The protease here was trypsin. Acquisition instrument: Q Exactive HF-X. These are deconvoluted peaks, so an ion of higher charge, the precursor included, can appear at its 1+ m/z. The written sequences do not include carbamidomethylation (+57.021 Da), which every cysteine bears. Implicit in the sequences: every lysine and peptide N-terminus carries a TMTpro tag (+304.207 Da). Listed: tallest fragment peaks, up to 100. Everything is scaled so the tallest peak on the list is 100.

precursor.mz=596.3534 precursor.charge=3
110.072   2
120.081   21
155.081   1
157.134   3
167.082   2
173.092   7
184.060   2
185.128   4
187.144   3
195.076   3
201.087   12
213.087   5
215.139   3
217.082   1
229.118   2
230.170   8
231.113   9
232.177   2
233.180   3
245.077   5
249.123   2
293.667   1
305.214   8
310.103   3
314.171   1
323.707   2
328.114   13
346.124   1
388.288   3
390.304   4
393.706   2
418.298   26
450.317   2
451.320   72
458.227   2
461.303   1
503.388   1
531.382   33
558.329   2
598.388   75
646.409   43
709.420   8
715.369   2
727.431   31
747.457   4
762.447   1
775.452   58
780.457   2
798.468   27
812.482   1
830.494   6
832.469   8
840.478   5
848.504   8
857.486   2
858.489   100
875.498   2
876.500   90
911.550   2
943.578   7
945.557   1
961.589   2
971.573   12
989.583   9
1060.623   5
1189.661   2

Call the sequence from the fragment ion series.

Precursor record: m/z 596.3534 | charge 3+ | neutral mass 1786.038 Da.

y ladder, starting at 19.018 for water plus a proton, read from the C-terminus:
y1 451.320: +432.302 = K(+304.21)
y2 598.388: +147.068 = F
y3 727.431: +129.043 = E
y4 798.468: +71.037 = A
y5 911.550: +113.082 = L/I
Subtracting the last y ion from MH+: 875.50 = a gap, left open

b ions read from the N-terminal end; the starting point is a proton (1.007):
b1 418.298: +417.291 = L/I with the terminal +304.21
b2 531.382: +113.084 = L/I
b3 646.409: +115.027 = D
b4 775.452: +129.043 = E
b5 876.500: +101.048 = T
b6 989.583: +113.083 = L/I
b7 1060.623: +71.040 = A
b8 1189.661: +129.038 = E
Remainder from the last b ion to MH+ minus water: 579.37 = a gap that may be F + K(+304.21) (this step gives no order)

LIDETLAEFK matches; calculated mass 1786.037 Da. The steps do not tell L from I, so the letters chosen there are not shown by the ladders.

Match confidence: 99%
Ion assignments:
b5-H2O: 858.489
b5: 876.500
y2: 598.388
y1: 451.320
b4: 775.452
b3: 646.409
b2: 531.382
y3: 727.431
y4: 798.468
b1: 418.298
immonium F: 120.081
DET-H2O internal: 328.114
AE internal: 201.087
b6-H2O: 971.573
b6: 989.583
y3-H2O: 709.420
a5: 848.504
intact tag: 305.214
AE-CO internal: 173.092
DE internal: 245.077
b7: 1060.623
a1: 390.304
LA internal: 185.128
a4: 747.457
TL-CO internal: 187.144
LA-CO internal: 157.134
TL internal: 215.139
b8: 1189.661
y4-H2O: 780.457
y5: 911.550
ID internal: 229.118
a6: 961.589
a2: 503.388
DE-CO internal: 217.082
LAE internal: 314.171
DET internal: 346.124